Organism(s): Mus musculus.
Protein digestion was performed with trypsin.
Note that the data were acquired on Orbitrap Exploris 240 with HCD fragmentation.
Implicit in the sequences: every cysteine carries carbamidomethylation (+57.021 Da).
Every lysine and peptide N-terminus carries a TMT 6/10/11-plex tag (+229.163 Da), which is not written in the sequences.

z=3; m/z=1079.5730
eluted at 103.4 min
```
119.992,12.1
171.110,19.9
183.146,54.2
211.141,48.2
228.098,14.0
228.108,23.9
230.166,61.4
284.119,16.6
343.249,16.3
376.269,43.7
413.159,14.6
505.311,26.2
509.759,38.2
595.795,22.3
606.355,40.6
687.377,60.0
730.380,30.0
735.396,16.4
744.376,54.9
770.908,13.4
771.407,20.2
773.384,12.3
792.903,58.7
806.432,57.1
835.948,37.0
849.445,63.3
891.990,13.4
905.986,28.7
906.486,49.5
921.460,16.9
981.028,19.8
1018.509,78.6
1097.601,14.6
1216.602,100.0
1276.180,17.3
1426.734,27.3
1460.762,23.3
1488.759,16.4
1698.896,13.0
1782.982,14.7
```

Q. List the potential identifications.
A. LTQDSRMESPIPILPLPTPDAETEK
Probability correct: 99%

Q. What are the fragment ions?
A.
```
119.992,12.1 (unknown)
171.110,19.9 (unknown)
183.146,54.2 (internal PI-CO)
211.141,48.2 (internal PI)
228.098,14.0 (unknown)
228.108,23.9 (unknown)
230.166,61.4 (cleaved tag)
284.119,16.6 (internal PDA)
343.249,16.3 (b1)
376.269,43.7 (y1)
413.159,14.6 (internal PDAE)
505.311,26.2 (y2)
509.759,38.2 (y7^2)
595.795,22.3 (b8^2)
606.355,40.6 (y3)
687.377,60.0 (b4)
730.380,30.0 (unknown)
735.396,16.4 (y4)
744.376,54.9 (b11^2)
770.908,13.4 (unknown)
771.407,20.2 (unknown)
773.384,12.3 (unknown)
792.903,58.7 (b12^2)
806.432,57.1 (y5)
835.948,37.0 (unknown)
849.445,63.3 (b13^2)
891.990,13.4 (unknown)
905.986,28.7 (b14^2)
906.486,49.5 (b14^2 isotope)
921.460,16.9 (y6)
981.028,19.8 (unknown)
1018.509,78.6 (y7)
1097.601,14.6 (unknown)
1216.602,100.0 (y9)
1276.180,17.3 (unknown)
1426.734,27.3 (y11)
1460.762,23.3 (unknown)
1488.759,16.4 (unknown)
1698.896,13.0 (unknown)
1782.982,14.7 (unknown)
```

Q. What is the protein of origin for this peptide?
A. Septin-5 (Septin5, Q9Z2Q6), residues 319 to 343 (not unique: other genes encoding it, 1).